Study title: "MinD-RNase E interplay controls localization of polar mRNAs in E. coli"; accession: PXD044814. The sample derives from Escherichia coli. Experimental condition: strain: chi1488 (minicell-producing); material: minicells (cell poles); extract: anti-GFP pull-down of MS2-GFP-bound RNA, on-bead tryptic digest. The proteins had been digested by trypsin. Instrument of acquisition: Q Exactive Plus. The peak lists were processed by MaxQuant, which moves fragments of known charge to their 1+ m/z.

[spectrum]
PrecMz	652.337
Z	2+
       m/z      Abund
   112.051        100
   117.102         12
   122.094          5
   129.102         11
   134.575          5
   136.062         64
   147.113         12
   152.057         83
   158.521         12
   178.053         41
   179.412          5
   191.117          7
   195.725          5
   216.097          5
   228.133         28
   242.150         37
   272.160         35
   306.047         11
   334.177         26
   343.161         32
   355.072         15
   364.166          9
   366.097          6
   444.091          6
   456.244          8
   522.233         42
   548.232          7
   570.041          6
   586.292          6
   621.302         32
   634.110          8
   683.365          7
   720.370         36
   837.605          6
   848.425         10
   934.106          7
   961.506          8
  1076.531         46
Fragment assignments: y10 at 1076.531, y5 at 522.233, y7 at 720.370, y6 at 621.302, b3 at 343.161, b2 at 228.133, y1 at 147.113, y1-H2O at 129.102, y8 at 848.425, y3 at 364.166, b4 at 456.244, y9 at 961.506, b6 at 683.365
Top hit: VQDLQVVGTC[Carbamidomethyl]GK
Probability: 0.99
Other possibilities: none
Modified residues: carbamidomethylation on C10; Calculated monoisotopic mass: 1302.6602 Da; Explained intensity: 35%; Bonds covered: 8 of 11; From protein: DNA topoisomerase 4 subunit B (parE, P20083); Position in protein: 147-158; Species: Escherichia coli; Residues the ladder does not order: V1-Q2, G8-T9, C10-G11